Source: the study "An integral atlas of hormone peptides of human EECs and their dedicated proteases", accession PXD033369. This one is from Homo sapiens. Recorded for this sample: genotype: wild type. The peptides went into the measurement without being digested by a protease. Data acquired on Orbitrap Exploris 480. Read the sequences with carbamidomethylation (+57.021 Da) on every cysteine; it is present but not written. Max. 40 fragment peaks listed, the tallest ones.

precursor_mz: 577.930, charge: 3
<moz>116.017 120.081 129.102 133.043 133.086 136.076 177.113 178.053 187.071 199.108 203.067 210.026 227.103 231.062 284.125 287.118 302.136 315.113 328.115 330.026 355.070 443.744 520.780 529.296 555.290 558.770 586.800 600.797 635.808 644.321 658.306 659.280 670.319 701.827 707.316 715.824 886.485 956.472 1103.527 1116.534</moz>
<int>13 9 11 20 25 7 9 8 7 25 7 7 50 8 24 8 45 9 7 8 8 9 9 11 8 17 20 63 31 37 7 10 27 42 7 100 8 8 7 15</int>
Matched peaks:
302.136: y3
231.062: b2
328.115: b3
1116.534: b9
558.770: b9^2+
635.808: b11^2+
715.824: b12^2+
187.071: y2-18
284.125: y3-18
707.316: b12-17^2+
203.067: a2
315.113: PGC internal
120.081: immonium F
133.043: immonium C(cam)
Proposed peptide: DDPFKDRELPGCPEG
P(correct): 0.90
Runners-up: none found
Elemental formula: C73H110N20O27S
Intensity explained: 41%
Cleavages seen: 5 of 14
Source protein: SPARC-related modular calcium-binding protein 1 (SMOC1, Q9H4F8)
Position in protein: 304-318
Taxon: Homo sapiens
Precursor neutral mass: 1730.768 Da
Order not shown by the fragments: F4-L9, P10-G11, P13-G15